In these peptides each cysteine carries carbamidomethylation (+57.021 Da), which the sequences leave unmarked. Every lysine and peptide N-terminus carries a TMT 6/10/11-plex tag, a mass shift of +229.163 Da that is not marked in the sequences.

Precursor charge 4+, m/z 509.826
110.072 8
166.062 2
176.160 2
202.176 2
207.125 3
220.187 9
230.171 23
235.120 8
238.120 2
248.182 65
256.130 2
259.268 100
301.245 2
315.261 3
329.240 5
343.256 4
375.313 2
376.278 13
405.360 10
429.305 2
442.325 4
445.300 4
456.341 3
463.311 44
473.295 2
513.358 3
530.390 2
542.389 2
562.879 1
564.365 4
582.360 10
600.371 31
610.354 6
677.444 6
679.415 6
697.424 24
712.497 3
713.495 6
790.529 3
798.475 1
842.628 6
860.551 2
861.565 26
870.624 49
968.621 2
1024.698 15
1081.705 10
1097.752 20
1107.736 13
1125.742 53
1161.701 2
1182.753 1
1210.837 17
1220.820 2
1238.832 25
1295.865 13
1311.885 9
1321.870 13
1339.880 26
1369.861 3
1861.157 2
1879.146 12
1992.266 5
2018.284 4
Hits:
#1 VLAKPGTITPHSK (prob. 0.99)
Calculated mass: 2035.2762 Da | Intensity explained: 58% | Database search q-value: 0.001 | Organism: Bacillus subtilis | Precursor neutral mass: 2035.275 Da | Cleavage: one end was not made by the enzyme | Order taken from the database: P5-G6
Interpreted peaks: y1 (376.278), y2 (463.311), y3 (600.371), y4 (697.424), y5 (798.475), b1 (329.240), b2 (442.325), b3 (513.358), b4 (870.624), b6 (1024.698), b7 (1125.742), b8 (1238.832), b9 (1339.880), y2-H2O (445.300), y3-H2O (582.360), y4-H2O (679.415), b7-H2O (1107.736), b8-H2O (1220.820), b9-H2O (1321.870), a1 (301.245), a4 (842.628), a7 (1097.752), a8 (1210.837), a9 (1311.885), PH-CO internal (207.125), PH internal (235.120), PGT-H2O internal (238.120), PGT internal (256.130), AK internal (429.305), LAK internal (542.389), immonium H (110.072), intact tag (230.171)

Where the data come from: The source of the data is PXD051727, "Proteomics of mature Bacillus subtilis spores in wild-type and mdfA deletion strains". The biological material was derived from Bacillus subtilis PY79. Sample conditions: strain: PY79; material: mature spores; extract: high pH reversed-phase peptide fraction; fraction: 8. The proteins were cleaved with trypsin. Instrument | Orbitrap Fusion.